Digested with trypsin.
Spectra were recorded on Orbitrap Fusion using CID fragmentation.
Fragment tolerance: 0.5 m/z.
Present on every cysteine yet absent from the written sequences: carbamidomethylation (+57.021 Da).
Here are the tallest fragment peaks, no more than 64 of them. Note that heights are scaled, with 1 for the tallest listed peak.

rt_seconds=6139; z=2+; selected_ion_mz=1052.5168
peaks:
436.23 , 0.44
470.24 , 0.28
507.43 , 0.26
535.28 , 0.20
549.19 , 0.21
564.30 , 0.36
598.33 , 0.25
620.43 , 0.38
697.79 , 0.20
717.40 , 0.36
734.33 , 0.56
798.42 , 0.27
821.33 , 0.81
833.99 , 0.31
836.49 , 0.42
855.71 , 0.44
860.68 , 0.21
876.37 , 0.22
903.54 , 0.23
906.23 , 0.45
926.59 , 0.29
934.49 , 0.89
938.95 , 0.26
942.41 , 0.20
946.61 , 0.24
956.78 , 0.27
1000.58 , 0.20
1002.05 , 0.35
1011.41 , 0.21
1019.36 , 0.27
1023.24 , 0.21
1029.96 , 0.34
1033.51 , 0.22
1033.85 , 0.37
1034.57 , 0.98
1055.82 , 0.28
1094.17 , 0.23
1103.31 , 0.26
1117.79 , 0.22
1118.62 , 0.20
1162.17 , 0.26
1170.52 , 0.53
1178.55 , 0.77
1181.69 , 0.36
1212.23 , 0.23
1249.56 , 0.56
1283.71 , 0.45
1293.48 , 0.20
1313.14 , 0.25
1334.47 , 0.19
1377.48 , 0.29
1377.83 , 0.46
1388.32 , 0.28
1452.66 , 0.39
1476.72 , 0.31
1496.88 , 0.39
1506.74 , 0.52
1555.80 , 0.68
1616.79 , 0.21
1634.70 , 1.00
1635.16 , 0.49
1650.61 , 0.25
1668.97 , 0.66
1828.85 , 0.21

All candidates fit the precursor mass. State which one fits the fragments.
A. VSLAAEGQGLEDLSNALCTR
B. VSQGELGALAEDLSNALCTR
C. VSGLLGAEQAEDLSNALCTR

C; VSGLLGAEQAEDLSNALCTR. Ion matches (b and y): 15 for A, 17 for B and 21 for C.

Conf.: 99%
Ions assigned:
436.23  y3
549.19  y4
620.43  y5
734.33  y6
821.33  y7
934.49  y8
1178.55  y10
1249.56  y11
1377.83  y12
1506.74  y13
1634.70  y15
470.24  b5
598.33  b7
855.71  b9
926.59  b10
1170.52  b12
1283.71  b13
1555.80  b16
1668.97  b17
1828.85  b18
1616.79  y15-H2O